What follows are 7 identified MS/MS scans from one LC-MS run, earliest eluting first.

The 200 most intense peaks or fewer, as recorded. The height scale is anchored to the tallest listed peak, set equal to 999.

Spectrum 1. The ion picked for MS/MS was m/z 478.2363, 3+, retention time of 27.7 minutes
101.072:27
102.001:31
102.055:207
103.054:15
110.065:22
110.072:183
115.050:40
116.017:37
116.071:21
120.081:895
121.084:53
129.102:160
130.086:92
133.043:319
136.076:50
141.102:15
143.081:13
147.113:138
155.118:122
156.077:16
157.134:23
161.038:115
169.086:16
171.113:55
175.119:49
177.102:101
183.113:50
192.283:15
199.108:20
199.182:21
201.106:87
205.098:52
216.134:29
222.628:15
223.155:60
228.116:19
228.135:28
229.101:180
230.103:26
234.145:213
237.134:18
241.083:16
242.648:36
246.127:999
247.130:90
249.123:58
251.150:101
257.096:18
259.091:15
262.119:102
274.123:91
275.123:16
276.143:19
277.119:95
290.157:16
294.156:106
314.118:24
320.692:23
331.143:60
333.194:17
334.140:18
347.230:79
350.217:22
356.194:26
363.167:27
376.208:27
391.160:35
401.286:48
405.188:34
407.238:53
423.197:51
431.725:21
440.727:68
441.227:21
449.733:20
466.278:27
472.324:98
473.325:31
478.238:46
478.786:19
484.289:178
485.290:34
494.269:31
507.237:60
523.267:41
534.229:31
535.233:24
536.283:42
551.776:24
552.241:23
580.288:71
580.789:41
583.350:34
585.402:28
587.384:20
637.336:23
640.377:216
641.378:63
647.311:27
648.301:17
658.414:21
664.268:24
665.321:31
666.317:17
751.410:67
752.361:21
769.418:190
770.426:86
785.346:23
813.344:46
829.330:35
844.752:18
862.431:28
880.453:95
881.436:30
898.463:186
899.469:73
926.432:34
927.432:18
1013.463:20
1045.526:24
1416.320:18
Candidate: C(cam)LGGFEEGVHISK
ID confidence: 99%
Taxon: Anaerostipes caccae
Marked peaks:
mz,ion
147.113,y1
234.145,y2
347.230,y3
484.289,y4
242.648,y4++
583.350,y5
640.377,y6
320.692,y6++
769.418,y7
898.463,y8
449.733,y8++
1045.526,y9
523.267,y9++
551.776,y10++
580.288,y11++
274.123,b2
331.143,b3
664.268,b6
129.102,y1-H2O
130.086,y1-NH3
216.134,y2-H2O
466.278,y4-H2O
751.410,y7-H2O
376.208,y7-H2O++
880.453,y8-H2O
881.436,y8-NH3
440.727,y8-H2O++
133.043,a1
246.127,a2
478.238,precursor+++
115.050,internal-GG
171.113,internal-LG
177.102,internal-GF-CO
205.098,internal-GF
223.155,internal-HI-CO
228.135,internal-LGG
237.134,internal-VH
241.083,internal-EE-H2O
249.123,internal-FE-CO
251.150,internal-HI
259.091,internal-EE
262.119,internal-GGF
277.119,internal-FE
294.156,internal-GVH
334.140,internal-GFE
350.217,internal-VHI
391.160,internal-GGFE
407.238,internal-GVHI
423.197,internal-EGVH
102.055,imm E
110.072,imm H
120.081,imm F
121.084,imm F M+1
247.130,a2 M+1
275.123,b2 M+1
441.227,y8-H2O++ M+1
485.290,y4 M+1
580.789,y11++ M+1
641.378,y6 M+1
770.426,y7 M+1
899.469,y8 M+1

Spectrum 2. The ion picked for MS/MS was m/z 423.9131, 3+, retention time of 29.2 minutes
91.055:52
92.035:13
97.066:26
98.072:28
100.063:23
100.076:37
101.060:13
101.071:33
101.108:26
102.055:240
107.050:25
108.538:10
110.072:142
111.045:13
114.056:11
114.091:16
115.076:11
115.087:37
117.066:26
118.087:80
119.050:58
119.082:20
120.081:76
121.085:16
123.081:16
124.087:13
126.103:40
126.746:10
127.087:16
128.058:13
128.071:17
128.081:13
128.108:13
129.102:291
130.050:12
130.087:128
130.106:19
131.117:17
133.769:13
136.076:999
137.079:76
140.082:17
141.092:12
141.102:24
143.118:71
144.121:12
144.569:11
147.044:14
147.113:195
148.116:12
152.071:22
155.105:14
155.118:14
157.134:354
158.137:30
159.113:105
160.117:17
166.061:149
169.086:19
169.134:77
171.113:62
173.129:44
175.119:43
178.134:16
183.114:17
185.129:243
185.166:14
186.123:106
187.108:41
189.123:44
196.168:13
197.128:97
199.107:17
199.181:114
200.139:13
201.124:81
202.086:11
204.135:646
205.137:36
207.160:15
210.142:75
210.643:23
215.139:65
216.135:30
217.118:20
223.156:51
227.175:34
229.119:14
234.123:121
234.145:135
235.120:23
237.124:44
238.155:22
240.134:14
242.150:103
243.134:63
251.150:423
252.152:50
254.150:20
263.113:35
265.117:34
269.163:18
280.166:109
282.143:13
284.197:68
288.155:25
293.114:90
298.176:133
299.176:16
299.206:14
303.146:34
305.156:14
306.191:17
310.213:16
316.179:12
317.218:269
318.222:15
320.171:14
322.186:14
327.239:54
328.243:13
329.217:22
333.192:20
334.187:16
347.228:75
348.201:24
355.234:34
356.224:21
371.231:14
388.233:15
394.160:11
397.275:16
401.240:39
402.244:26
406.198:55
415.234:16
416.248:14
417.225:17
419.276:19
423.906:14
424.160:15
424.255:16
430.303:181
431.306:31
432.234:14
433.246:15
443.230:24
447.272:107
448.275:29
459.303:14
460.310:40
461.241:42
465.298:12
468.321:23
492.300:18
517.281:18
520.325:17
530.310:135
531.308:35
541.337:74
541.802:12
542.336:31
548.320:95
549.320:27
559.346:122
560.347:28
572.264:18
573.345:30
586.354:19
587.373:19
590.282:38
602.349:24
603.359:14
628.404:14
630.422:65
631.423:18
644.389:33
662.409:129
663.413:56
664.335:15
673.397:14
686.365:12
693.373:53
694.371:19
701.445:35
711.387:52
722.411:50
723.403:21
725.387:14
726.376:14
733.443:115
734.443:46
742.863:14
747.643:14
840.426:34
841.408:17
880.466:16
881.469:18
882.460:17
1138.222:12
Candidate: IHPVTYELIGK
ID confidence: 99%
Taxon: Anaerostipes caccae
Marked peaks:
mz,ion
147.113,y1
204.135,y2
317.218,y3
159.113,y3++
430.303,y4
559.346,y5
722.411,y6
251.150,b2
348.201,b3
447.272,b4
548.320,b5
711.387,b6
840.426,b7
129.102,y1-H2O
130.087,y1-NH3
186.123,y2-H2O
187.108,y2-NH3
299.206,y3-H2O
541.337,y5-H2O
530.310,b5-H2O
693.373,b6-H2O
223.156,a2
419.276,a4
520.325,a5
143.118,internal-IG-CO
169.134,internal-PV-CO
171.113,internal-IG
173.129,internal-VT-CO
183.114,internal-VT-H2O
197.128,internal-PV
199.181,internal-LI-CO
201.124,internal-VT
215.139,internal-EL-CO
227.175,internal-LI
235.120,internal-HP
237.124,internal-TY-CO
243.134,internal-EL
265.117,internal-TY
280.166,internal-PVT-H2O
284.197,internal-LIG
293.114,internal-YE
298.176,internal-PVT
334.187,internal-HPV
394.160,internal-TYE
406.198,internal-YEL
461.241,internal-PVTY
590.282,internal-PVTYE
101.108,imm K
102.055,imm E
110.072,imm H
136.076,imm Y
130.106,y1-H2O M+1
137.079,imm Y M+1
144.121,internal-IG-CO M+1
148.116,y1 M+1
205.137,y2 M+1
252.152,b2 M+1
318.222,y3 M+1
431.306,y4 M+1
448.275,b4 M+1
531.308,b5-H2O M+1
542.336,y5-H2O M+1
549.320,b5 M+1
560.347,y5 M+1
694.371,b6-H2O M+1

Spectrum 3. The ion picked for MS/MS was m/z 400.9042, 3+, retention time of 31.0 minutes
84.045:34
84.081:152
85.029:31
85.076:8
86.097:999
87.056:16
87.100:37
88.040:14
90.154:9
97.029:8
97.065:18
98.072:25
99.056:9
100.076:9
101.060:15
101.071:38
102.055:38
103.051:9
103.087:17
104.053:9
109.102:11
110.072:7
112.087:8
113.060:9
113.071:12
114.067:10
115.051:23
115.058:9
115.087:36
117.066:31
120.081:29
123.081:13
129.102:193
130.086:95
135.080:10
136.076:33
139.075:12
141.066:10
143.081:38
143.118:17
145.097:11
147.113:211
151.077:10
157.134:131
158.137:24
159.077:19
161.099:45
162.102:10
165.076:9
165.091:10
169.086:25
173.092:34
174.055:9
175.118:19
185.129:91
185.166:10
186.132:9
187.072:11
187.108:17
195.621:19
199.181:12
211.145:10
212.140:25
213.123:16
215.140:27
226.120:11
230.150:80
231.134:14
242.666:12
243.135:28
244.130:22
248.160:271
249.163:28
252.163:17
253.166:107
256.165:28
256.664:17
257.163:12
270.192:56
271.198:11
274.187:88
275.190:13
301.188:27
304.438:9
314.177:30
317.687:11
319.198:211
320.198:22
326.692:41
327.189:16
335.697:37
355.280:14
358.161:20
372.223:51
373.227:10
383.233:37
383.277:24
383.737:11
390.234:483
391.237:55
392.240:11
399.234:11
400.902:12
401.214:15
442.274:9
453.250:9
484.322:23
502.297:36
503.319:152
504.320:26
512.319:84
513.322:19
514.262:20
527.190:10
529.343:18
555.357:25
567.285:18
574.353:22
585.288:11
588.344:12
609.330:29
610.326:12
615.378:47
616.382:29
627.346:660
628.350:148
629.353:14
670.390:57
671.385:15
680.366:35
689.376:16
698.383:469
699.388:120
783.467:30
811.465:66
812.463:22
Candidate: LRLEDALAATK
ID confidence: 99%
Taxon: Anaerostipes caccae
Marked peaks:
mz,ion
147.113,y1
248.160,y2
319.198,y3
390.234,y4
195.621,y4++
503.319,y5
252.163,y5++
574.353,y6
689.376,y7
270.192,b2
383.277,b3
512.319,b4
627.346,b5
314.177,b5++
698.383,b6
811.465,b7
129.102,y1-H2O
130.086,y1-NH3
230.150,y2-H2O
231.134,y2-NH3
301.188,y3-H2O
372.223,y4-H2O
187.108,y4-NH3++
253.166,b2-NH3
609.330,b5-H2O
680.366,b6-H2O
355.280,a3
484.322,a4
670.390,a6
783.467,a7
400.902,precursor+++
115.087,internal-AA-CO
143.081,internal-AA
145.097,internal-AT-CO
157.134,internal-AL-CO
159.077,internal-DA-CO
173.092,internal-AT
185.129,internal-AL
187.072,internal-DA
215.140,internal-LE-CO
226.120,internal-AAT-H2O
243.135,internal-LE
244.130,internal-AAT
256.165,internal-ALA
358.161,internal-LED
399.234,internal-RLE
514.262,internal-RLED
84.045,imm E-H2O
84.081,imm K-NH3
86.097,imm L/I
88.040,imm D
102.055,imm E
112.087,imm R-NH3
87.100,imm L/I M+1
158.137,internal-AL-CO M+1
186.132,internal-AL M+1
249.163,y2 M+1
271.198,b2 M+1
320.198,y3 M+1
373.227,y4-H2O M+1
391.237,y4 M+1
392.240,y4 M+2
504.320,y5 M+1
513.322,b4 M+1
628.350,b5 M+1
629.353,b5 M+2
699.388,b6 M+1
812.463,b7 M+1

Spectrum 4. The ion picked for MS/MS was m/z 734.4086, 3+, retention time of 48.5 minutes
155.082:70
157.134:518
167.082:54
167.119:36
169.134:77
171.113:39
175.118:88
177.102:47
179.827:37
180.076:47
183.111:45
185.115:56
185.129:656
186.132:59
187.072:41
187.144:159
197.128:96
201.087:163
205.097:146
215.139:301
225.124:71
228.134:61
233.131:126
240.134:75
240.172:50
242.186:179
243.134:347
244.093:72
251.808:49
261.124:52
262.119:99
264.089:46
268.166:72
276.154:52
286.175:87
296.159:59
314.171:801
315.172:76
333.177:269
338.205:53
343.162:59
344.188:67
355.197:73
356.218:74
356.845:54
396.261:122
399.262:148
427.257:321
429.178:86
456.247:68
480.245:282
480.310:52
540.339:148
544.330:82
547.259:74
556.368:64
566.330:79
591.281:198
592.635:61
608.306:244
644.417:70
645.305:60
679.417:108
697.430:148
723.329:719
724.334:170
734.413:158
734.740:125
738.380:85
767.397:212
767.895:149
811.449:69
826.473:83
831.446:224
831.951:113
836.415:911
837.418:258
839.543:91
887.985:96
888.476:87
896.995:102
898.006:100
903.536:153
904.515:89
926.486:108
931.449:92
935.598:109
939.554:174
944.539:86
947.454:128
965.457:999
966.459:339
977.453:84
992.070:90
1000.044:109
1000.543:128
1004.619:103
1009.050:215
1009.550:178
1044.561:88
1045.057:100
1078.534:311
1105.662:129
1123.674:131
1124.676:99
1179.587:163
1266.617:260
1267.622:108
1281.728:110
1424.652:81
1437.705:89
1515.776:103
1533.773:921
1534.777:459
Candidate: LAEIIKPGISTLEIDQFGEK
ID confidence: 99%
Taxon: Anaerostipes caccae
Marked peaks:
mz,ion
276.154,y2
333.177,y3
480.245,y4
608.306,y5
723.329,y6
836.415,y7
965.457,y8
1078.534,y9
1179.587,y10
1266.617,y11
1533.773,y14
767.397,y14++
831.446,y15++
887.985,y16++
944.539,y17++
1009.050,y18++
1044.561,y19++
185.129,b2
314.171,b3
427.257,b4
540.339,b5
935.598,b9
1123.674,b11
591.281,y5-NH3
947.454,y8-H2O
1515.776,y14-H2O
1000.044,y18-H2O++
167.119,b2-H2O
296.159,b3-H2O
1004.619,b10-H2O
1105.662,b11-H2O
157.134,a2
286.175,a3
399.262,a4
155.082,internal-PG
171.113,internal-GI
177.102,internal-FG-CO
187.072,internal-GE
187.144,internal-TL-CO
197.128,internal-TL-H2O
201.087,internal-AE
205.097,internal-FG
215.139,internal-TL
225.124,internal-EI-H2O
242.186,internal-IK
243.134,internal-EI
244.093,internal-DQ
268.166,internal-PGI
338.205,internal-EII-H2O
355.197,internal-PGIS
356.218,internal-EII
396.261,internal-IKPG
456.247,internal-PGIST
186.132,b2 M+1
315.172,b3 M+1
724.334,y6 M+1
767.895,y14++ M+1
831.951,y15++ M+1
837.418,y7 M+1
966.459,y8 M+1
1000.543,y18-H2O++ M+1
1009.550,y18++ M+1
1045.057,y19++ M+1
1124.676,b11 M+1
1267.622,y11 M+1
1534.777,y14 M+1

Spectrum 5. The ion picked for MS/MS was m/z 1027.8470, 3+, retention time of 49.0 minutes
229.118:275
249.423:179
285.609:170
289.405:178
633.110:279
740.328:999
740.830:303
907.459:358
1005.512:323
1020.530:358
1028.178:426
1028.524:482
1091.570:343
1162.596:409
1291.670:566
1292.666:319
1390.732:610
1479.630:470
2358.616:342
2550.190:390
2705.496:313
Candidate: ITTGVKDIC(cam)TDC(cam)DLVVEAAIENM(ox)EIKK
ID confidence: 90%
Taxon: Anaerostipes caccae
Marked peaks:
mz,ion
907.459,y7
1020.530,y8
1091.570,y9
1162.596,y10
1291.670,y11
1390.732,y12
1479.630,b13
740.328,b13++
229.118,internal-DI
740.830,b13++ M+1
1292.666,y11 M+1

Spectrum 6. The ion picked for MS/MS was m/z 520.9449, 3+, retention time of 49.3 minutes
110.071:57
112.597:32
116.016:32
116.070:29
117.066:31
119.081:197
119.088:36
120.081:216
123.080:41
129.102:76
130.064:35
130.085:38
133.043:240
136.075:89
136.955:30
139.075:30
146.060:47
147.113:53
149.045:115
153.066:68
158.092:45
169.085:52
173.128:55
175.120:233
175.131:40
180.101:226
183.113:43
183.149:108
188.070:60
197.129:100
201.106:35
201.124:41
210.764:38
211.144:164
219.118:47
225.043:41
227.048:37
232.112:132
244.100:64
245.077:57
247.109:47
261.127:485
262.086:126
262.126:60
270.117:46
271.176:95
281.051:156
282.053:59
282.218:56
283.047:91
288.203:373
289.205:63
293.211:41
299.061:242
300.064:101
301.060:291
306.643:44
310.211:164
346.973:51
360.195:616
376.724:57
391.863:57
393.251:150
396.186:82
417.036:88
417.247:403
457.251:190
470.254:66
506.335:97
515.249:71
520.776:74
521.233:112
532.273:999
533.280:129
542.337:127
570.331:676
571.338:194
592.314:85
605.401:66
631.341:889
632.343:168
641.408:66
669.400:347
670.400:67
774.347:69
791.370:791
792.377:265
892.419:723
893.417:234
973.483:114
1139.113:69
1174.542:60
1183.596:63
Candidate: IM(ox)VPLVTC(cam)VDELR
ID confidence: 99%
Taxon: Anaerostipes caccae
Marked peaks:
mz,ion
175.120,y1
288.203,y2
417.247,y3
532.273,y4
631.341,y5
791.370,y6
396.186,y6++
892.419,y7
261.127,b2
360.195,b3
457.251,b4
570.331,b5
669.400,b6
158.092,y1-NH3
271.176,y2-NH3
515.249,y4-NH3
774.347,y6-NH3
973.483,y8-H2O
592.314,y10-H2O++
197.129,b2-CH4SO
393.251,b4-CH4SO
506.335,b5-CH4SO
605.401,b6-CH4SO
542.337,a5
641.408,a6
173.128,internal-VT-CO
183.113,internal-VT-H2O
183.149,internal-PL-CO
201.124,internal-VT
211.144,internal-PL
219.118,internal-M(ox)V-CO
245.077,internal-DE
247.109,internal-M(ox)V
262.086,internal-TC(cam)
310.211,internal-VPL
133.043,imm C(cam)
289.205,y2 M+1
533.280,y4 M+1
571.338,b5 M+1
632.343,y5 M+1
670.400,b6 M+1
792.377,y6 M+1
893.417,y7 M+1

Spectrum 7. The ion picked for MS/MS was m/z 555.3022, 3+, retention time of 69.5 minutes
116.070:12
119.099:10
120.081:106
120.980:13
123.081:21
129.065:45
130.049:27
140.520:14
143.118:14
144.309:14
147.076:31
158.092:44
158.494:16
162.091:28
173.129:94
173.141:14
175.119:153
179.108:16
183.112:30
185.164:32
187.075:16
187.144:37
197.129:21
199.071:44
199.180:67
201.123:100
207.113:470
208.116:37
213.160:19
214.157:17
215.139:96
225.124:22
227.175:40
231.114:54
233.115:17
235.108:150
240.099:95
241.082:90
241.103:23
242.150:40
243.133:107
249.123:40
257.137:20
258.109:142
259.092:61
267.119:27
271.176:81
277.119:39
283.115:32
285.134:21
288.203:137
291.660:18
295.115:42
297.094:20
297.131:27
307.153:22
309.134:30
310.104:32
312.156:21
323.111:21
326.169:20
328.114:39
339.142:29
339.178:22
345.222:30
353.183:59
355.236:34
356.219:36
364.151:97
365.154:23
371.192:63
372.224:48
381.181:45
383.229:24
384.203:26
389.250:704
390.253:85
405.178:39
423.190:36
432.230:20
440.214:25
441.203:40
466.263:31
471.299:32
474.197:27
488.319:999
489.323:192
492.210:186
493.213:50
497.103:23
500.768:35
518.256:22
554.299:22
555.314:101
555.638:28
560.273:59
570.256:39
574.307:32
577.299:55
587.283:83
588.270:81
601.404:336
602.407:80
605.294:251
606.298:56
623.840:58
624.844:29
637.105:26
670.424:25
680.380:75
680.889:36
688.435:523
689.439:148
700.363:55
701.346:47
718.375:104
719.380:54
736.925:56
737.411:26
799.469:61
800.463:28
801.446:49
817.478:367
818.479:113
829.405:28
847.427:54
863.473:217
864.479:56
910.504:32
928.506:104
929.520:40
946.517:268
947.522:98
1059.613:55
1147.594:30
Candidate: SFEQLLEESLVTIR
ID confidence: 99%
Taxon: Anaerostipes caccae
Marked peaks:
mz,ion
175.119,y1
288.203,y2
389.250,y3
488.319,y4
601.404,y5
688.435,y6
817.478,y7
946.517,y8
1059.613,y9
235.108,b2
364.151,b3
492.210,b4
605.294,b5
718.375,b6
847.427,b7
158.092,y1-NH3
271.176,y2-NH3
372.224,y3-NH3
670.424,y6-H2O
799.469,y7-H2O
928.506,y8-H2O
474.197,b4-H2O
587.283,b5-H2O
588.270,b5-NH3
700.363,b6-H2O
701.346,b6-NH3
829.405,b7-H2O
207.113,a2
577.299,a5
173.129,internal-SL-CO
183.112,internal-SL-H2O
185.164,internal-LV-CO
187.144,internal-TI-CO
197.129,internal-TI-H2O
199.180,internal-LL-CO
201.123,internal-SL
213.160,internal-LV
215.139,internal-TI
225.124,internal-LE-H2O
227.175,internal-LL
240.099,internal-EQ-H2O
241.082,internal-EE-H2O
242.150,internal-QL
243.133,internal-LE
249.123,internal-FE-CO
258.109,internal-EQ
259.092,internal-EE
277.119,internal-FE
353.183,internal-EQL-H2O
355.236,internal-QLL
356.219,internal-LLE
371.192,internal-EQL
405.178,internal-FEQ
120.081,imm F
208.116,a2 M+1
241.103,internal-EQ-H2O M+1
365.154,b3 M+1
390.253,y3 M+1
489.323,y4 M+1
493.213,b4 M+1
602.407,y5 M+1
606.298,b5 M+1
689.439,y6 M+1
719.380,b6 M+1
818.479,y7 M+1
947.522,y8 M+1

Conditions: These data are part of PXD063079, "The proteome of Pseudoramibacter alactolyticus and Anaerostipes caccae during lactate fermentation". Species listed for the study: Anaerostipes caccae and Pseudoramibacter alactolyticus. Mid-exponential cell pellets lysed by bead beating in deoxycholate/B-PER, TCA precipitation, reduction/alkylation, trypsin digestion, C18 tip cleanup; label-free nanoLC-MS/MS on Q Exactive, C18, positive mode, Top10 DDA. The peptides result from digestion with trypsin. Acquisition details: instrument Q Exactive, fragmentation HCD.